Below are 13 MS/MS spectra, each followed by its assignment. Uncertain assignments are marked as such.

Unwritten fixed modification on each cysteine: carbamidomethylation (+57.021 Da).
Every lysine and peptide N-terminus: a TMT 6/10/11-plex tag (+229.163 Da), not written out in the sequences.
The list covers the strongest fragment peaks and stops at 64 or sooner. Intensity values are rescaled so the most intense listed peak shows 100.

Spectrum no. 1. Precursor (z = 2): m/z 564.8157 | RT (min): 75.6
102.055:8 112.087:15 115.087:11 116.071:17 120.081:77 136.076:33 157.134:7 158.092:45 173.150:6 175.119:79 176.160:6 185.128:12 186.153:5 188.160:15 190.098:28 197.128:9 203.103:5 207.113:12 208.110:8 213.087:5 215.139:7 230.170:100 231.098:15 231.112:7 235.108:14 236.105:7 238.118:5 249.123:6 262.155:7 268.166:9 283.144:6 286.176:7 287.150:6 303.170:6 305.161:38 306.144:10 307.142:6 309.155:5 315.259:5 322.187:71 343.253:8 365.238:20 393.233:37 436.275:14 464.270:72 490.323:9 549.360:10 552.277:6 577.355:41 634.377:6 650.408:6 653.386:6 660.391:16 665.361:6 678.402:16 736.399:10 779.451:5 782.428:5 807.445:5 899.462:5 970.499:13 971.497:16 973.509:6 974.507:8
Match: YALTEFR, 99%
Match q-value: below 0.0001
Species: Drosophila melanogaster
Residues whose order the peaks leave open: none
Interpreted peaks: 102.055 immonium E | 112.087 immonium R-NH3 | 120.081 immonium F | 136.076 immonium Y | 157.134 internal AL-CO | 158.092 y1-NH3+ | 175.119 y1+ | 185.128 internal AL | 197.128 internal LT-H2O | 203.103 internal TE-CO | 213.087 internal TE-H2O | 215.139 internal LT | 230.170 intact tag | 231.098 internal TE | 268.166 internal ALT-H2O | 286.176 internal ALT | 305.161 y2-NH3+ | 322.187 y2+ | 365.238 a1+ | 393.233 b1+ | 436.275 a2+ | 464.270 b2+ | 549.360 a3+ | 552.277 y4+ | 577.355 b3+ | 650.408 a4+ | 660.391 b4-H2O+ | 665.361 y5+ | 678.402 b4+ | 736.399 y6+ | 779.451 a5+ | 807.445 b5+

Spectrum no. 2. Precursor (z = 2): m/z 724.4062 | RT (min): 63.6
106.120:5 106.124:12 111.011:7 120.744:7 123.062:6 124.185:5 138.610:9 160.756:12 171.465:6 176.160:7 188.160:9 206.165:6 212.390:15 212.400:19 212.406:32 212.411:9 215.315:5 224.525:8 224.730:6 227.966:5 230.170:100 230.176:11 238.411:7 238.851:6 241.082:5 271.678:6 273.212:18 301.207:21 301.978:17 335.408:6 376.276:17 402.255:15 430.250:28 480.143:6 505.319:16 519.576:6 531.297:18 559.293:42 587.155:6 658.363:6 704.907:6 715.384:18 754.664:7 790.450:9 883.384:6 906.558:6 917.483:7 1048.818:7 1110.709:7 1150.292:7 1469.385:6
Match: AEEVGIDEK, 99%
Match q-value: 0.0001
Species: Drosophila melanogaster
Residues whose order the peaks leave open: I6-D7
Interpreted peaks: 230.170 intact tag | 273.212 a1+ | 301.207 b1+ | 376.276 y1+ | 402.255 a2+ | 430.250 b2+ | 505.319 y2+ | 531.297 a3+ | 559.293 b3+ | 658.363 b4+ | 715.384 b5+ | 790.450 y5+

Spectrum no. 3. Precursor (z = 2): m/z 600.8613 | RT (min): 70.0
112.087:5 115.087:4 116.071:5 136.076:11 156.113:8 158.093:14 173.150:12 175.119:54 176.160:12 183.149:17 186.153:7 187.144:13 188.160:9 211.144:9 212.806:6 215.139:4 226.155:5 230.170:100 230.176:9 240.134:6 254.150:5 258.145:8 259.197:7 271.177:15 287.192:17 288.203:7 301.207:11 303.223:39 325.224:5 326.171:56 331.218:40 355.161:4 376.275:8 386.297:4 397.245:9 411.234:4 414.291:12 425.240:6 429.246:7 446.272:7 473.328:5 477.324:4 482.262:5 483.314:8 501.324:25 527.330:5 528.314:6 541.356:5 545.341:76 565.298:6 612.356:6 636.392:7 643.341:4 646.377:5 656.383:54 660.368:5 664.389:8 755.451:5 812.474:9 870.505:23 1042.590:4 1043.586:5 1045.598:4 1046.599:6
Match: TPLDVGTIR, 99%
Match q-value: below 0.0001
Species: Drosophila melanogaster
Residues whose order the peaks leave open: P2-L3
Interpreted peaks: 112.087 immonium R-NH3 | 158.093 y1-NH3+ | 175.119 y1+ | 183.149 internal PL-CO | 187.144 internal TI-CO | 211.144 internal PL | 215.139 internal TI | 230.170 intact tag | 240.134 internal VGT-H2O | 258.145 internal VGT | 271.177 y2-NH3+ | 288.203 y2+ | 303.223 a1+ | 326.171 internal PLD | 331.218 b1+ | 425.240 internal PLDV | 429.246 y4-NH3+ | 446.272 y4+ | 482.262 internal PLDVG | 527.330 y5-H2O+ | 528.314 y5-NH3+ | 541.356 b3+ | 545.341 y5+ | 643.341 y6-NH3+ | 656.383 b4+ | 660.368 y6+ | 755.451 b5+ | 812.474 b6+ | 870.505 y8+

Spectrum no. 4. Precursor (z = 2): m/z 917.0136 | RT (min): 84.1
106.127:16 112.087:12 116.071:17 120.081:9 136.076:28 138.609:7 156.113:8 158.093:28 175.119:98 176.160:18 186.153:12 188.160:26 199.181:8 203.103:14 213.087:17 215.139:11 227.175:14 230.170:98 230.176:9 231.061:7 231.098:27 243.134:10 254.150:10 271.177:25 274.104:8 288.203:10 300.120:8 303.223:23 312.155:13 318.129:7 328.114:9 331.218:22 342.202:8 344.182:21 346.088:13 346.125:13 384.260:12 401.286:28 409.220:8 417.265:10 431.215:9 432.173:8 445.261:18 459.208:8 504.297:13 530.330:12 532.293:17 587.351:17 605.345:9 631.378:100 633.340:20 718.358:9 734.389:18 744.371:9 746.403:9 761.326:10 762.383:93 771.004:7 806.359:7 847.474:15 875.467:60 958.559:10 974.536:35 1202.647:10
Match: TNSTELVLDTELLR, 99%
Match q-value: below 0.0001
Residues whose order the peaks leave open: none
Interpreted peaks: 112.087 immonium R-NH3 | 158.093 y1-NH3+ | 175.119 y1+ | 199.181 internal LL-CO | 203.103 internal TE-CO | 213.087 internal TE-H2O | 215.139 internal EL-CO | 227.175 internal LL | 230.170 intact tag | 231.098 internal TE | 243.134 internal EL | 271.177 y2-NH3+ | 288.203 y2+ | 300.120 internal STE-H2O | 303.223 a1+ | 318.129 internal STE | 328.114 internal DTE-H2O | 331.218 b1+ | 342.202 internal ELV | 344.182 internal TEL | 346.125 internal DTE | 384.260 y3-NH3+ | 401.286 y3+ | 417.265 a2+ | 431.215 internal STEL | 432.173 internal NSTE | 445.261 b2+ | 459.208 internal LDTE | 504.297 a3+ | 530.330 y4+ | 532.293 b3+ | 605.345 a4+ | 631.378 y5+ | 633.340 b4+ | 734.389 a5+ | 744.371 b5-H2O+ | 746.403 y6+ | 762.383 b5+ | 847.474 a6+ | 875.467 b6+ | 958.559 y8+ | 974.536 b7+ | 1202.647 b9+

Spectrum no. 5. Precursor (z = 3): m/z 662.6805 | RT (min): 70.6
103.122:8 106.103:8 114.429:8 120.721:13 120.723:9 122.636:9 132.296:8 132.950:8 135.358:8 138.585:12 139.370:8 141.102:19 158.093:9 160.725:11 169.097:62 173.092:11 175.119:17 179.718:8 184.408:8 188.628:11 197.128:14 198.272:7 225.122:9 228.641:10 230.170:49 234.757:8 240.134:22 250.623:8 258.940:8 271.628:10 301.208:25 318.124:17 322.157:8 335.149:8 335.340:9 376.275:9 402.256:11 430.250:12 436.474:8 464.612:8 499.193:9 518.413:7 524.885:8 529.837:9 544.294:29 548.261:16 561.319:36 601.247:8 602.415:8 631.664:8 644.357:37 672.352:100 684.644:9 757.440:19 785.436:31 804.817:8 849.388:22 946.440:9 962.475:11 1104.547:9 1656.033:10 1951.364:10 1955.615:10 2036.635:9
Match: AEGGQLPAALTAENVCR, 99%
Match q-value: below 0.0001
Species: Drosophila melanogaster
Residues whose order the peaks leave open: T11-E13, N14-V15
Interpreted peaks: 158.093 y1-NH3+ | 175.119 y1+ | 230.170 intact tag | 240.134 internal PAA | 301.208 b1+ | 318.124 y2-NH3+ | 335.149 y2+ | 402.256 a2+ | 430.250 b2+ | 544.294 b4+ | 548.261 y4+ | 644.357 a5+ | 672.352 b5+ | 757.440 a6+ | 785.436 b6+ | 849.388 y7+ | 962.475 y8+ | 1104.547 y10+

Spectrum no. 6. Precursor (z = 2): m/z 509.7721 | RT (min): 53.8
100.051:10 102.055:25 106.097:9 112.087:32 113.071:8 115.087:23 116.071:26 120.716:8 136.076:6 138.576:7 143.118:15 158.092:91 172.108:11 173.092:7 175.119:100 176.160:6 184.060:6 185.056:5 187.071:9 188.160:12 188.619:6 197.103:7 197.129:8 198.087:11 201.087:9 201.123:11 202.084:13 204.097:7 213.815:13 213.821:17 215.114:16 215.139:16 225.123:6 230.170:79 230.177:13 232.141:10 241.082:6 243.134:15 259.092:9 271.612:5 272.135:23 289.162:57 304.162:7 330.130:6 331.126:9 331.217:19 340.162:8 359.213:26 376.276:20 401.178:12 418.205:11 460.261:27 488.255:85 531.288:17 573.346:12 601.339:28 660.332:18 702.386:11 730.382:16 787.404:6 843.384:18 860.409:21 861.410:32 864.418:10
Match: EELEGGR, 99%
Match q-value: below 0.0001
Species: Drosophila melanogaster
Residues whose order the peaks leave open: none
Interpreted peaks: 102.055 immonium E | 112.087 immonium R-NH3 | 158.092 y1-NH3+ | 175.119 y1+ | 187.071 internal EG | 215.114 y2-NH3+ | 215.139 internal EL-CO | 225.123 internal EL-H2O | 230.170 intact tag | 232.141 y2+ | 243.134 internal EL | 272.135 y3-NH3+ | 289.162 y3+ | 331.217 a1+ | 359.213 b1+ | 401.178 y4-NH3+ | 418.205 y4+ | 460.261 a2+ | 488.255 b2+ | 531.288 y5+ | 573.346 a3+ | 601.339 b3+ | 660.332 y6+ | 702.386 a4+ | 730.382 b4+ | 787.404 b5+

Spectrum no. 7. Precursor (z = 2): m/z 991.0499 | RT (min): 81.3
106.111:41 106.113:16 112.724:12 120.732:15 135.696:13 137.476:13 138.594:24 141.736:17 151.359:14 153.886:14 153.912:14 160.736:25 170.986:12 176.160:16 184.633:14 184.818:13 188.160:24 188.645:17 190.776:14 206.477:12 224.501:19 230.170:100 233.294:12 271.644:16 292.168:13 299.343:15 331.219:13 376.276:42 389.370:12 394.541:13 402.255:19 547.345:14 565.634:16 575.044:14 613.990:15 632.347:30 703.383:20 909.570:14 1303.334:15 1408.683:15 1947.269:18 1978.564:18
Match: TATEAFEVGDEIIK, 90%
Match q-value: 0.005
Species: Drosophila melanogaster
Residues whose order the peaks leave open: T3-E4, F6-I13
Interpreted peaks: 230.170 intact tag | 331.219 b1+ | 376.276 y1+ | 402.255 b2+ | 632.347 b4+ | 703.383 b5+

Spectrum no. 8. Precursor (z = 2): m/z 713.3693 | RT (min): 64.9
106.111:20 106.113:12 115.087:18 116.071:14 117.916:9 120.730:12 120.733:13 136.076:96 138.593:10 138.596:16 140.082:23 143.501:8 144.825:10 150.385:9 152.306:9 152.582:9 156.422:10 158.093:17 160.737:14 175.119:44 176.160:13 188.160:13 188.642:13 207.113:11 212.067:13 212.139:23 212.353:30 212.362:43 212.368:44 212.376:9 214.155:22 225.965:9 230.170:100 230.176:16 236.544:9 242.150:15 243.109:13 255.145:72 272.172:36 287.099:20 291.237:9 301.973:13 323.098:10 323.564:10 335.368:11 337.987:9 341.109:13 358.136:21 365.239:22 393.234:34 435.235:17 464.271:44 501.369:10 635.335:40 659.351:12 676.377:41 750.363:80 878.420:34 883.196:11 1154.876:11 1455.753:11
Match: YAGNDQLYPR, 99%
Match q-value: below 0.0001
Species: Drosophila melanogaster
Residues whose order the peaks leave open: G3-N4
Interpreted peaks: 136.076 immonium Y | 158.093 y1-NH3+ | 175.119 y1+ | 214.155 internal QL-CO | 230.170 intact tag | 242.150 internal QL | 243.109 internal AGN | 255.145 y2-NH3+ | 272.172 y2+ | 287.099 internal GND | 358.136 internal NDQ | 365.239 a1+ | 393.234 b1+ | 435.235 y3+ | 464.271 b2+ | 635.335 b4+ | 659.351 y5-NH3+ | 676.377 y5+ | 750.363 b5+ | 878.420 b6+

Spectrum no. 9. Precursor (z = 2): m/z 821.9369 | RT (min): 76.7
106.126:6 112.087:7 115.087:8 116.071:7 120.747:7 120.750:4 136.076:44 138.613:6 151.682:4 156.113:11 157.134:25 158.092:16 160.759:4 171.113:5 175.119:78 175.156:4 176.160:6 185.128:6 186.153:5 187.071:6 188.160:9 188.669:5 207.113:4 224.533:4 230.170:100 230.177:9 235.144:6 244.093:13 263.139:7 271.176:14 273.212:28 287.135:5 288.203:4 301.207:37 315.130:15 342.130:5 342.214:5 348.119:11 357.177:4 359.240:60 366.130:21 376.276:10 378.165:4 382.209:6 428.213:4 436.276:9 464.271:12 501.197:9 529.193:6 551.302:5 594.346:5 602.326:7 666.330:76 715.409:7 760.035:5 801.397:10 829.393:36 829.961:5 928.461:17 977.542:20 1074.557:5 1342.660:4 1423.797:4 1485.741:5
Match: AYSDYVIGADAIR, 99%
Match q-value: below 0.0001
Species: Drosophila melanogaster
Residues whose order the peaks leave open: G8-D10
Interpreted peaks: 112.087 immonium R-NH3 | 136.076 immonium Y | 157.134 internal AI-CO | 158.092 y1-NH3+ | 171.113 internal IG | 175.119 y1+ | 185.128 internal AI | 187.071 internal AD | 230.170 intact tag | 235.144 internal YV-CO | 244.093 internal GAD | 263.139 internal YV | 271.176 y2-NH3+ | 273.212 a1+ | 288.203 y2+ | 301.207 b1+ | 315.130 internal GADA | 342.214 y3-NH3+ | 348.119 internal YSD-H2O | 357.177 internal IGAD | 359.240 y3+ | 366.130 internal YSD | 378.165 internal DYV | 436.276 a2+ | 464.271 b2+ | 529.193 internal YSDY | 551.302 b3+ | 602.326 y6+ | 666.330 b4+ | 715.409 y7+ | 801.397 a5+ | 829.393 b5+ | 928.461 b6+ | 977.542 y9+ | 1074.557 y10-H2O+ | 1342.660 y12+

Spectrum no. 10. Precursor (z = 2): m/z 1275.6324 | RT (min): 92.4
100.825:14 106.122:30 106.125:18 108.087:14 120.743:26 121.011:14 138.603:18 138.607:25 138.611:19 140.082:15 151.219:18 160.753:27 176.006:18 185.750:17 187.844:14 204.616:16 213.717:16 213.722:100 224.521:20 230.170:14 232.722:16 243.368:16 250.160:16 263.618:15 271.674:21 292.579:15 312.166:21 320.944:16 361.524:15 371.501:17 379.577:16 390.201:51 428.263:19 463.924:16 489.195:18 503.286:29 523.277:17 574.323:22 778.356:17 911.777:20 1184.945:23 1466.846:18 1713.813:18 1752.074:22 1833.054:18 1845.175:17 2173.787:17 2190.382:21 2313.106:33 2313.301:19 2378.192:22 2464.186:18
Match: CLASLCDGVNDFIALEDVGPR, 60%
Interpreted peaks: 230.170 intact tag | 312.166 y3-NH3+ | 390.201 b1+ | 428.263 y4+ | 503.286 b2+ | 574.323 b3+

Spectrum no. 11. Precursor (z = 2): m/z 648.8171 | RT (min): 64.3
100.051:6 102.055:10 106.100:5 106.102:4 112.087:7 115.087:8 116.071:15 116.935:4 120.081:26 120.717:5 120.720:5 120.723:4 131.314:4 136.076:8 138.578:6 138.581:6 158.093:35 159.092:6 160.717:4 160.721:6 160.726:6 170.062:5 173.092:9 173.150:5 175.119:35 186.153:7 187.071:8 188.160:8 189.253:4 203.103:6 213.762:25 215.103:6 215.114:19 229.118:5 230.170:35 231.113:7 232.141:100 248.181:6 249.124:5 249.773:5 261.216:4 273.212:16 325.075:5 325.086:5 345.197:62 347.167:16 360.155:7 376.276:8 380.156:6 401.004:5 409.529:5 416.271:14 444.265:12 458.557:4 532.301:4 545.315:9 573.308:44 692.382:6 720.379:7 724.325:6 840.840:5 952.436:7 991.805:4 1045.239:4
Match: DVEFTEDGR, 99%
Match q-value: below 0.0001
Species: Drosophila melanogaster
Residues whose order the peaks leave open: T5-E6
Interpreted peaks: 102.055 immonium E | 112.087 immonium R-NH3 | 120.081 immonium F | 158.093 y1-NH3+ | 175.119 y1+ | 215.114 y2-NH3+ | 229.118 internal VE | 230.170 intact tag | 231.113 internal FT-H2O | 232.141 y2+ | 249.124 internal FT | 345.197 b1+ | 347.167 y3+ | 416.271 a2+ | 444.265 b2+ | 545.315 a3+ | 573.308 b3+ | 692.382 a4+ | 720.379 b4+ | 724.325 y6+ | 952.436 y8+

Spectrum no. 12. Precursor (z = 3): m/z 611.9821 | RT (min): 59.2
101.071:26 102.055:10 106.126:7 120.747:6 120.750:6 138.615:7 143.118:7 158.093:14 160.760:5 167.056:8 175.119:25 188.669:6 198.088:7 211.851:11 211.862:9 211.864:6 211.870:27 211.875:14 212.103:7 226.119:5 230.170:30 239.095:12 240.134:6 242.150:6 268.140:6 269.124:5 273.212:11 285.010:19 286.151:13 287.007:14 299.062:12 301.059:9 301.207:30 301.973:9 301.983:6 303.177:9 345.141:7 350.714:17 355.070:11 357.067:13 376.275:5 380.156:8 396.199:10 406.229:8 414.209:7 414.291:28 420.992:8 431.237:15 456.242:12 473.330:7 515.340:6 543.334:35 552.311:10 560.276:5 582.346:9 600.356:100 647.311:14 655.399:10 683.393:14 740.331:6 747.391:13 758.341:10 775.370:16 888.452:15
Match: ALEGM[Oxidation]QAIQSEQQR, 99%
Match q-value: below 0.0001
Species: Drosophila melanogaster
Residues whose order the peaks leave open: Q6-A7
Interpreted peaks: 101.071 immonium Q | 102.055 immonium E | 158.093 y1-NH3+ | 175.119 y1+ | 230.170 intact tag | 242.150 internal IQ | 273.212 a1+ | 286.151 y2-NH3+ | 301.207 b1+ | 303.177 y2+ | 345.141 internal QSE | 414.209 y3-NH3+ | 414.291 b2+ | 431.237 y3+ | 515.340 a3+ | 543.334 b3+ | 560.276 y4+ | 582.346 b4-H2O+ | 600.356 b4+ | 647.311 y5+ | 683.393 b5-CH4SO+ | 747.391 b5+ | 758.341 y6-NH3+ | 775.370 y6+ | 888.452 y7+

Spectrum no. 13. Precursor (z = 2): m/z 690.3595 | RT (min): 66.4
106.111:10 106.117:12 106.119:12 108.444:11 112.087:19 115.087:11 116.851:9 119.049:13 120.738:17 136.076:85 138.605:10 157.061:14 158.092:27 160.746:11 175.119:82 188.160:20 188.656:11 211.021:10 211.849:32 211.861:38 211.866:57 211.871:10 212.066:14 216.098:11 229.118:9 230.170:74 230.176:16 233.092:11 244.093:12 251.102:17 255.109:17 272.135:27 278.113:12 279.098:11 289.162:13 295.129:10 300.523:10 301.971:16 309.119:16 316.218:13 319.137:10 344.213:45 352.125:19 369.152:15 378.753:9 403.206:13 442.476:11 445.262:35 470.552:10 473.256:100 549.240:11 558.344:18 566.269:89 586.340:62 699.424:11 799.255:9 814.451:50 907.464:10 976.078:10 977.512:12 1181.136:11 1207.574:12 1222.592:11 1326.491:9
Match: NEILDYNNR, 99%
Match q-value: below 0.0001
Residues whose order the peaks leave open: none
Interpreted peaks: 112.087 immonium R-NH3 | 136.076 immonium Y | 158.092 y1-NH3+ | 175.119 y1+ | 229.118 internal LD | 230.170 intact tag | 251.102 internal DY-CO | 272.135 y2-NH3+ | 278.113 internal YN | 279.098 internal DY | 289.162 y2+ | 316.218 a1+ | 344.213 b1+ | 403.206 y3+ | 445.262 a2+ | 473.256 b2+ | 549.240 y4-NH3+ | 558.344 a3+ | 566.269 y4+ | 586.340 b3+ | 699.424 b4+ | 814.451 b5+ | 907.464 y7+ | 977.512 b6+

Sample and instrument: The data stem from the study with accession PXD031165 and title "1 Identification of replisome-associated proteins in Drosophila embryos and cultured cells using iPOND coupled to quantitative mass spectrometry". The sample is from Drosophila melanogaster. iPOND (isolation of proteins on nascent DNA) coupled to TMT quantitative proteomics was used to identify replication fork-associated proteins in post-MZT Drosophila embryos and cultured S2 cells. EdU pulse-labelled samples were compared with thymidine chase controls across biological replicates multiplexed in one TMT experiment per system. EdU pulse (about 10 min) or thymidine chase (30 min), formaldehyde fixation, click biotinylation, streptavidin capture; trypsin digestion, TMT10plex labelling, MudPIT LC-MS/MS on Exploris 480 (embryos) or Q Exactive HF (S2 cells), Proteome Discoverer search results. Recorded for this sample: material: whole embryos; time: 3-5 h after egg laying (post-MZT); extract: iPOND streptavidin pull-down of EdU-labelled nascent chromatin; multiplexed conditions: EdU pulse and thymidine chase replicates. Digest: trypsin. Peptide fragmentation: HCD.